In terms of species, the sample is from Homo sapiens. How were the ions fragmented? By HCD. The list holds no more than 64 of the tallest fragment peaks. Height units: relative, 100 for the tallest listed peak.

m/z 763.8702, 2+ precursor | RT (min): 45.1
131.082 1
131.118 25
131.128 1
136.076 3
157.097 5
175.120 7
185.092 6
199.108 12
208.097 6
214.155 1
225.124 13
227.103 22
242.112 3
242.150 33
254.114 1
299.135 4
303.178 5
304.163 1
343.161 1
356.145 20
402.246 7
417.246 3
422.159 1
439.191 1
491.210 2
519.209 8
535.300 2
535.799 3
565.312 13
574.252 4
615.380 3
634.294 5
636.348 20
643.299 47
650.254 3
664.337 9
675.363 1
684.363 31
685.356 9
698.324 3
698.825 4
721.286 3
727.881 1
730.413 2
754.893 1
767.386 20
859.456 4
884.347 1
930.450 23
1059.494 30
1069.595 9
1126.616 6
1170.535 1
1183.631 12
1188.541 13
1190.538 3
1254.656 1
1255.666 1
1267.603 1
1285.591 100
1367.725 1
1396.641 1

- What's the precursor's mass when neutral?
  1525.726 Da, found by subtracting 1.00728 from the m/z and multiplying the difference by 2.

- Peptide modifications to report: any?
  Modifications to report: none.

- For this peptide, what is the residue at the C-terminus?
  It is arginine (R).

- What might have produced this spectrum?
  LQPEEYMAYVQR
Confidence: very strong, 99%

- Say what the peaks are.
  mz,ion
175.120,y(1)
303.178,y(2)
402.246,y(3)
565.312,y(4)
636.348,y(5)
767.386,y(6)
930.450,y(7)
1059.494,y(8)
1188.541,y(9)
1285.591,y(10)
643.299,y(10)²⁺
242.150,b(2)
1170.535,y(9)-H2O
634.294,y(10)-H2O²⁺
698.324,y(11)-H2O²⁺
225.124,b(2)-NH3
214.155,a(2)
199.108,int(PE-CO)
227.103,int(PE)
356.145,int(PEE)
422.159,int(EEY)
519.209,int(PEEY)
650.254,int(PEEYM)
721.286,int(PEEYMA)
136.076,imm Y
698.825,y(11)-H2O²⁺+i

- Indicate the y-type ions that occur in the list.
  y1, y2, y3, y4, y5, y6, y7, y8, y9 and y10.